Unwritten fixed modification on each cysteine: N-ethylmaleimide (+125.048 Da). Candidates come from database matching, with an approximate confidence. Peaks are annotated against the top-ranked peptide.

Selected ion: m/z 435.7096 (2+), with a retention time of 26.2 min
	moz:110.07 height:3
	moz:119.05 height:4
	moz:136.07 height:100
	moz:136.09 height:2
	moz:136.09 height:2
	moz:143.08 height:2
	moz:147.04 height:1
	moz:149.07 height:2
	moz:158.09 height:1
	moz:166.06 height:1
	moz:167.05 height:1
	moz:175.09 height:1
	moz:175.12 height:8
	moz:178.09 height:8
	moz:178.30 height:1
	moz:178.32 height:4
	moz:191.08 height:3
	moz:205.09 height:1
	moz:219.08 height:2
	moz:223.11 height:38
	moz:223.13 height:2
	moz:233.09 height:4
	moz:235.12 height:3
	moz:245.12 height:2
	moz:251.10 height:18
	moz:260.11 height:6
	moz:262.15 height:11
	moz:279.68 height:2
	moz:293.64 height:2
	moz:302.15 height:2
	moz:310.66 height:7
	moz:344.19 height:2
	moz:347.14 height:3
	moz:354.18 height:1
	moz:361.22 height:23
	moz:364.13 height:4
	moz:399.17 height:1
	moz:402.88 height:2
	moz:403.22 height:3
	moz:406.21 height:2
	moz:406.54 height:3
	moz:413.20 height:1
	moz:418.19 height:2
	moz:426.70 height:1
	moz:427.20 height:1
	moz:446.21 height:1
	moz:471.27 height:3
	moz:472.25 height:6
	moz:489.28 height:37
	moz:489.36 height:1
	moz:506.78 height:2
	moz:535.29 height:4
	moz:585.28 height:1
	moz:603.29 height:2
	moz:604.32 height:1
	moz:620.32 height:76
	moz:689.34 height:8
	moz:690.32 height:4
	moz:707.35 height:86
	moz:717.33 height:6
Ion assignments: 136.07: Imm-Y; 158.09: y1-NH3; 175.12: y1; 191.08: SM-CO internal; 219.08: SM internal; 223.11: a2; 233.09: b2-H2O; 245.12: y2-NH3; 251.10: b2; 260.11: MQ internal; 262.15: y2; 302.15: y5-NH3++; 310.66: y5++; 344.19: y3-NH3; 347.14: SMQ internal; 354.18: y6++; 361.22: y3; 364.13: b3-H2O; 426.70: parent-H2O++; 427.20: parent-NH3++; 446.21: SMQV internal; 471.27: y4-H2O; 472.25: y4-NH3; 489.28: y4; 603.29: y5-NH3; 620.32: y5; 689.34: y6-H2O; 690.32: y6-NH3; 707.35: y6
Rank 1: YSMQVSR
P(correct): 99%
Monoisotopic mass: 869.4065 Da
Precursor error: -2.2 ppm
Explained intensity: 86%
Protein: m7GpppX diphosphatase (FGENESH: predicted gene_3.497, A0A0K3CCA6)
Residues: 121-127
Species: Rhodotorula toruloides
Residues whose order the peaks leave open: none

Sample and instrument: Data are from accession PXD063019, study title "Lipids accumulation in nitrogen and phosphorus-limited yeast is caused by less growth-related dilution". Species in the dataset: Yarrowia lipolytica and Rhodotorula toruloides. Sample conditions: strain: IFO0880; material: cells; method: label-free data-dependent acquisition, Orbitrap Fusion Lumos. Peptides were generated by digestion with trypsin. Tandem mass spectra were obtained by HCD.